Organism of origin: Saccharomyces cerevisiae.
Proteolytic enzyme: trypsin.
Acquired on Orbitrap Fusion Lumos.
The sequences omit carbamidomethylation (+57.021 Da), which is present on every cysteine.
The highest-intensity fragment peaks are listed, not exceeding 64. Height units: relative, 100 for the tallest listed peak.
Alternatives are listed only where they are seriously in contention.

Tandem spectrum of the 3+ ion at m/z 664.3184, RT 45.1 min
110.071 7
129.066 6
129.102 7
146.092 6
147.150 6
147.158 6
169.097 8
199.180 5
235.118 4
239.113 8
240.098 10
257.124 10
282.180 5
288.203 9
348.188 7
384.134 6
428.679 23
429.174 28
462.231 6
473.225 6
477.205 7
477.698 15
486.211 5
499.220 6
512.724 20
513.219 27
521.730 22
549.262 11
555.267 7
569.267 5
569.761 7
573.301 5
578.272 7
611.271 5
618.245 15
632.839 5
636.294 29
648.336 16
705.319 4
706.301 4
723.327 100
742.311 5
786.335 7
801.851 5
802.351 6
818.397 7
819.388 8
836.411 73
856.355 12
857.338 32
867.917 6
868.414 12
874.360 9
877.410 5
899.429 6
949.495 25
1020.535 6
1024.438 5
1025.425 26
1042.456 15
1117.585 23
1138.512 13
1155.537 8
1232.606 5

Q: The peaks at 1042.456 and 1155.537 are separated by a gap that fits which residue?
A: Subtraction gives 113.081, which matches the residue mass of leucine or isoleucine (L/I) (113.084).

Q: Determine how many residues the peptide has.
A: Its length is 18 residues.

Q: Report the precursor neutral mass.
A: 1989.933 Da, the result of (m/z minus 1.00728) times 3.

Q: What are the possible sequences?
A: QQPHHMDPAIISSSNSNK
Chance of being right: 0.99

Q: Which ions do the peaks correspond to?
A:
mz,ion
110.071,immonium H
129.102,y1-H2O
169.097,internal PA
235.118,internal PH
239.113,b2-H2O
240.098,b2-NH3
257.124,b2
282.180,internal PAI
348.188,y3
384.134,internal HMD
428.679,b7-H2O(2+)
429.174,b7-NH3(2+)
462.231,y4
473.225,b4-H2O
477.205,b8-H2O(2+)
477.698,b8-NH3(2+)
486.211,b8(2+)
512.724,b9-H2O(2+)
513.219,b9-NH3(2+)
521.730,b9(2+)
549.262,y5
569.267,b10-H2O(2+)
569.761,b10-NH3(2+)
578.272,b10(2+)
611.271,b5-NH3
618.245,internal PHHMD
636.294,y6
705.319,y7-H2O
706.301,y7-NH3
723.327,y7
742.311,b6-NH3
818.397,y8-H2O
819.388,y15(2+)
836.411,y8
856.355,b7-H2O
857.338,b7-NH3
867.917,y16(2+)
868.414,y16(2+) iso1
874.360,b7
949.495,y9
1020.535,y10
1024.438,b9-H2O
1025.425,b9-NH3
1042.456,b9
1117.585,y11
1138.512,b10-NH3
1155.537,b10
1232.606,y12

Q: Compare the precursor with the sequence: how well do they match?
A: Taking 664.3182 as the calculated m/z, the error equals +0.4 ppm.

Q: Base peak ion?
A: m/z: 723.327 | Ion: y7 | Description: the last 7 residues (SSSNSNK), charge 1+

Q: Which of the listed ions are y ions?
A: y3, y4, y5, y6, y7, y8, y9, y10, y11, y12, y15 and y16.

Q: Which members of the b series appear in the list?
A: b2, b7, b8, b9 and b10.